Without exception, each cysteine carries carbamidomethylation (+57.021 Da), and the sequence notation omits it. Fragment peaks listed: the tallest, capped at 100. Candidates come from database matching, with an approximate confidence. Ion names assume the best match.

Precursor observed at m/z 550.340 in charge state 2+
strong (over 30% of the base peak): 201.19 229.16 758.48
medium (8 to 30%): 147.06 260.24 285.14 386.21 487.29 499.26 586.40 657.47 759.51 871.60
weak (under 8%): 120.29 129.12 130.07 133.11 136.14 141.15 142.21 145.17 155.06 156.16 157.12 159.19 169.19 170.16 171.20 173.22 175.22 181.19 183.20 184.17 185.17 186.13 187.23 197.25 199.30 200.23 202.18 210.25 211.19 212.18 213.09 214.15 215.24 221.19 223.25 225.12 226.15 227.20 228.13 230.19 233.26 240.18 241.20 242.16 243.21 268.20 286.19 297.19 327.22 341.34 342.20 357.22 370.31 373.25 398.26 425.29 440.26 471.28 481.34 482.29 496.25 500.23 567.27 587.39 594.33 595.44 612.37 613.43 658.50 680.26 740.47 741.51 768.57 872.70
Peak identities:
- y1+ +K, 147.06
- y2+ +L, 260.24
- y3+ +I, 373.25
- y4+ +N, 487.29
- y5+ +V, 586.40
- y6+ +A, 657.47
- y7+ +T, 758.48
- y8+ +I, 871.60
- b2+ +DL, 229.16
- b3+ +I, 342.20
- b6+ +TAV, 613.43
- y1-H2O+, 129.12
- b4-H2O+, 425.29
- b5-H2O+, 496.25
- a2+, 201.19
- y5+ M+1, 587.39
- y6+ M+1, 658.50
- y7+ M+1, 759.51
- y8+ M+1, 872.70
Suggested sequence: DLITAVNILK
ID confidence: confident
Formula: C50H90N12O15 | Calculated monoisotopic mass: 1098.6649 Da | Intensity explained: 57% | Observed mass: 1098.665 Da

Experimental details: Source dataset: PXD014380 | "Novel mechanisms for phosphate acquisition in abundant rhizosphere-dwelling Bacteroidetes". The specimen is from Flavobacterium sp. 316. The sample: strain: DSM2064 (UW101); treatment: phosphate replete; dose: 1.4 mM KH2PO4; medium: Minimal A medium with glucose. Digestion: trypsin. The spectra were recorded on Orbitrap Fusion ETD. Fragment masses are of low resolution, good to about 0.5 m/z.